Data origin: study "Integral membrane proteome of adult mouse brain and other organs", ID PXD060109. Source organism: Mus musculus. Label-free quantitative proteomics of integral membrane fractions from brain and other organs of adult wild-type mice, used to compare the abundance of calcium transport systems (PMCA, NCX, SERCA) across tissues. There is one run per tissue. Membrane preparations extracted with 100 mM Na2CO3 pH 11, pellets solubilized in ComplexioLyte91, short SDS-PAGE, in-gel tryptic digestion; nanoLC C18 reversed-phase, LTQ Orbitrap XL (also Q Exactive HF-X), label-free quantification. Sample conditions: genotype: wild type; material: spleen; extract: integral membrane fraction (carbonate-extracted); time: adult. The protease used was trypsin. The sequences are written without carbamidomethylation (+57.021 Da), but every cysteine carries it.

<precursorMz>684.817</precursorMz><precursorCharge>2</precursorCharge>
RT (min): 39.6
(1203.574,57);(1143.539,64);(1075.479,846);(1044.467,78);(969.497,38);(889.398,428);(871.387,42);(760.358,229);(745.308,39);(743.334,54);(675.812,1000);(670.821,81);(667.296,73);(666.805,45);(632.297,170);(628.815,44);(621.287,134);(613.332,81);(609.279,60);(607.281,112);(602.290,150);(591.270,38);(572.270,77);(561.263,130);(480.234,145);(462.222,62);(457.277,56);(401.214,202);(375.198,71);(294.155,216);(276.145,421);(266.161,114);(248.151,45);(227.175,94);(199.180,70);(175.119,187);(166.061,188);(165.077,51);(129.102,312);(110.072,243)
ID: [+27.9949]-HKWEQAGEAER (good, 90%)
Mods: formylation on the N-terminus
Molecular formula: C58H85N19O20
Theoretical neutral mass: 1367.6218 Da
Backbone bonds with an ion: 8 of 10
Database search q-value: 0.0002
Order not fixed by the main ion series: G7-E8, A9-E10
Fragment annotation:
175.119	y1
375.198	y3
561.263	y5
632.297	y6
760.358	y7
889.398	y8
1075.479	y9
1203.574	y10
602.290	y10 2+
166.061	b1
294.155	b2
480.234	b3
609.279	b4
743.334	y7-NH3
871.387	y8-H2O
276.145	b2-H2O
462.222	b3-H2O
591.270	b4-H2O
266.161	a2
675.812	prec-H2O 2+
110.072	imm(H)